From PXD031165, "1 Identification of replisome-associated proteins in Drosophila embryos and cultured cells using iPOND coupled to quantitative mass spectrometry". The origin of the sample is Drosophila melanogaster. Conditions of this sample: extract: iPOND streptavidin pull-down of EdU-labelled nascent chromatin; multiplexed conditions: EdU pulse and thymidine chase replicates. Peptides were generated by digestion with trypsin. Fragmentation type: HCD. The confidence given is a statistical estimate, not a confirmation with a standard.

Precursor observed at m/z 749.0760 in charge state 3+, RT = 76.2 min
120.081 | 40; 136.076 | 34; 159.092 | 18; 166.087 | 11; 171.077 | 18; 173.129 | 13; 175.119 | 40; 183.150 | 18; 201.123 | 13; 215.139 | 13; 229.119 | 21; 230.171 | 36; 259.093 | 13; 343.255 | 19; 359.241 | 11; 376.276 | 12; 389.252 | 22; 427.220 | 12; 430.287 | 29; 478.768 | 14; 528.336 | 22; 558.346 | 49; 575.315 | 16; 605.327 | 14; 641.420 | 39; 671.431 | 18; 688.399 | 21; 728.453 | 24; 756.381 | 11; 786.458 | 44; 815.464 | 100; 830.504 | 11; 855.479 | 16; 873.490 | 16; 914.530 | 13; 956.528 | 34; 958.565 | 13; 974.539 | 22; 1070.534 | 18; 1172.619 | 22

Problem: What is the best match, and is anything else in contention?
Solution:
* [TMT6plex]-VTQLDSTVEEVPLTDITR - 99%

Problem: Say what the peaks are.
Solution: int. TV-CO = 173.13, y(1) = 175.12, int. TV = 201.12, int. LT = 215.14, int. LD = 229.12, whole tag = 230.17, int. EE = 259.09, y(3) = 389.25, int. PLTD = 427.22, b(2) = 430.29, b(3) = 558.35, y(5) = 605.33, b(4) = 671.43, b(5) = 786.46, y(7) = 815.46, b(6)-H2O = 855.48, b(6) = 873.49, y(8) = 914.53, b(7)-H2O = 956.53, b(7) = 974.54, y(10) = 1172.62

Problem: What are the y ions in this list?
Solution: y1, y3, y5, y7, y8 and y10.

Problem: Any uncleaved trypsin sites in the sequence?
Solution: It has none.

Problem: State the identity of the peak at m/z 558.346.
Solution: That's b(3) at m/z 558.346, in other words the first 3 residues (VTQ), charge 1+.

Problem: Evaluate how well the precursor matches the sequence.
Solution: The theoretical m/z is 749.0757, which gives an error of +0.4 ppm.